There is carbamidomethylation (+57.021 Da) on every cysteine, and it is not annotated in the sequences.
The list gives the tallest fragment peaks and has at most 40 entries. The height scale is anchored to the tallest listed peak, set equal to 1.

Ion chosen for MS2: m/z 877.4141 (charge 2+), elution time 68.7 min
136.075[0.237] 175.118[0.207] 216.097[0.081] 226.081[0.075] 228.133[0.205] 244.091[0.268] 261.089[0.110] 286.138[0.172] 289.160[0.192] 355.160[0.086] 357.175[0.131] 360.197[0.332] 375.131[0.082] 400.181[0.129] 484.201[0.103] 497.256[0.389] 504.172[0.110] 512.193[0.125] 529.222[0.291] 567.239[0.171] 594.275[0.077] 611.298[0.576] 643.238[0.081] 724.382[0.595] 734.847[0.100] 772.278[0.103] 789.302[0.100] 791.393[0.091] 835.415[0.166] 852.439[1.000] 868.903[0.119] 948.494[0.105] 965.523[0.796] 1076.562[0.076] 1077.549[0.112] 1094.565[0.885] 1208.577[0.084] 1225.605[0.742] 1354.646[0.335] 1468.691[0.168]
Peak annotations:
- y1, 175.118
- internal NE-CO, 216.097
- internal NE-H2O, 226.081
- internal LN, 228.133
- internal NE, 244.091
- internal EM, 261.089
- b3, 286.138
- y2, 289.160
- internal LNE, 357.175
- y3, 360.197
- internal NEM, 375.131
- b4, 400.181
- y4, 497.256
- internal NEME, 504.172
- b5-NH3, 512.193
- b5, 529.222
- y5-NH3, 594.275
- y5, 611.298
- b6-NH3, 643.238
- y6, 724.382
- y12++, 734.847
- b7-NH3, 772.278
- b7, 789.302
- y13++, 791.393
- y7-NH3, 835.415
- y7, 852.439
- p-NH3++, 868.903
- y8-NH3, 948.494
- y8, 965.523
- y9-H2O, 1076.562
- y9, 1094.565
- y10-NH3, 1208.577
- y10, 1225.605
- y11, 1354.646
- y12, 1468.691
Candidate: GDLNEMEIQLNHANR
Assignment confidence: 99%
Chemical formula: C71H116N24O26S | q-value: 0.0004 | Measured neutral mass: 1752.814 Da

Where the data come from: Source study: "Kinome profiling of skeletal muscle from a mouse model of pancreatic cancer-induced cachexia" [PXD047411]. Species of origin: Mus musculus. Recorded for this sample: strain: C57BL/6J; material: quadriceps muscle; extract: multiplexed kinase inhibitor bead enrichment. Cleavage enzyme: trypsin. Fragmentation was carried out by HCD, with Q Exactive HF as the instrument.